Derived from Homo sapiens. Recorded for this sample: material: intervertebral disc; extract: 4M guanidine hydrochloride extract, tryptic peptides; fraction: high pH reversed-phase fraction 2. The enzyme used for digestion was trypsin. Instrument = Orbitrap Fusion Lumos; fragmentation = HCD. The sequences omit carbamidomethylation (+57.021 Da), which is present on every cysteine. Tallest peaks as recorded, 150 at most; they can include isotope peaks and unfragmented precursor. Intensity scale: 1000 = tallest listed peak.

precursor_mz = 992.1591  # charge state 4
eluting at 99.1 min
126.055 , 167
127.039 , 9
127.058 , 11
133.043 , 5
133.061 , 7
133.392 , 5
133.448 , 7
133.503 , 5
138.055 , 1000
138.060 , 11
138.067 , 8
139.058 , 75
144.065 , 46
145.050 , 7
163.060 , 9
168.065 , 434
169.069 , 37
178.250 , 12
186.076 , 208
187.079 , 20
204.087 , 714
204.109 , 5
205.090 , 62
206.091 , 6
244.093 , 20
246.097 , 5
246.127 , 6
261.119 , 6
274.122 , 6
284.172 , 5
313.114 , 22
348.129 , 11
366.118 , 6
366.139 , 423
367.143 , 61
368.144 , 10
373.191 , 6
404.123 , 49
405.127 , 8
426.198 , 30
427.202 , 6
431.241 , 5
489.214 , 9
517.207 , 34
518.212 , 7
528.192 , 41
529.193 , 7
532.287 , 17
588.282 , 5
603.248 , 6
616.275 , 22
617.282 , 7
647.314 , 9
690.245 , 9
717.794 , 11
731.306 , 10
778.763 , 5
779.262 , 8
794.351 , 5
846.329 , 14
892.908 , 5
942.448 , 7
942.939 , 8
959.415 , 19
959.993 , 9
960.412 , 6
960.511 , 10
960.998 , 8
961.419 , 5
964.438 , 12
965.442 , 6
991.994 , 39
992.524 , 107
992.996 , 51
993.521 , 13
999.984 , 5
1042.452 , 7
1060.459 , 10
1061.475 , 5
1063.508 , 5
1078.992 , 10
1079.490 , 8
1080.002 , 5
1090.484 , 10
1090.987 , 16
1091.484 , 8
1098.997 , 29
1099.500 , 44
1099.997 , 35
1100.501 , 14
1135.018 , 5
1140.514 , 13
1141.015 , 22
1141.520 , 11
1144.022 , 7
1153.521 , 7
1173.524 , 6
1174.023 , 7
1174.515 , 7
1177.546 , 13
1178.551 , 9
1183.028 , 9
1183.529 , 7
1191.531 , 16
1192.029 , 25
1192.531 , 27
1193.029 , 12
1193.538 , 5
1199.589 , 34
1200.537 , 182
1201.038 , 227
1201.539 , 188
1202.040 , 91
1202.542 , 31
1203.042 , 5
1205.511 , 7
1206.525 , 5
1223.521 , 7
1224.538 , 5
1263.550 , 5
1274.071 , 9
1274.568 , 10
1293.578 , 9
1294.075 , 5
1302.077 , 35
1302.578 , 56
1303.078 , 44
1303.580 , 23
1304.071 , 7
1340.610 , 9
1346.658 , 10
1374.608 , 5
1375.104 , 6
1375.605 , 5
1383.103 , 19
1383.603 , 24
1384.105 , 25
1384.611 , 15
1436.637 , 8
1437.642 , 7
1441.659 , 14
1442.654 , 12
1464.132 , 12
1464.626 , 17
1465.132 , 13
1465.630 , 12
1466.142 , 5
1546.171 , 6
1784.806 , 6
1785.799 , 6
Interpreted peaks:
133.043  imm C(cam)
138.055  HexNAc fragment oxonium
139.058  HexNAc fragment oxonium isotope
144.065  HexNAc fragment oxonium
168.065  HexNAc-2H2O oxonium
169.069  HexNAc-2H2O oxonium isotope
186.076  HexNAc-H2O oxonium
187.079  HexNAc-H2O oxonium isotope
204.087  HexNAc oxonium
205.090  HexNAc oxonium isotope
206.091  HexNAc oxonium 2nd isotope
244.093  b_2+
246.127  CI-CO internal
274.122  CI internal
366.139  HexHexNAc oxonium
367.143  HexHexNAc oxonium isotope
368.144  HexHexNAc oxonium 2nd isotope
373.191  CIV internal
404.123  b_3+
405.127  b_3+ isotope
489.214  a_4+
517.207  b_4+
518.212  b_4+ isotope
528.192  Hex2HexNAc oxonium
529.193  Hex2HexNAc oxonium isotope
532.287  y_4+
588.282  a_5+
616.275  b_5+
617.282  b_5+ isotope
731.306  b_6+
846.329  b_7+
959.415  b_8+
960.412  b_8+ isotope
961.419  b_8+ 2nd isotope
1098.997  Y0++
1099.500  Y0++ isotope
1099.997  Y0++ 2nd isotope
1100.501  Y0++ 3rd isotope
1200.537  Y1++
1201.038  Y1++ isotope
1201.539  Y1++ 2nd isotope
1202.040  Y1++ 3rd isotope
1302.077  Y2++
1302.578  Y2++ isotope
1303.078  Y2++ 2nd isotope
1303.580  Y2++ 3rd isotope
1383.103  Y3++
1383.603  Y3++ isotope
1384.105  Y3++ 2nd isotope
1384.611  Y3++ 3rd isotope
1464.132  Y4++
1464.626  Y4++ isotope
1465.132  Y4++ 2nd isotope
1465.630  Y4++ 3rd isotope
Putative peptide: DQCIVDDITYNVNDTFHK plus an N-glycan near 1769 Da; its composition is open
Certainty: 90%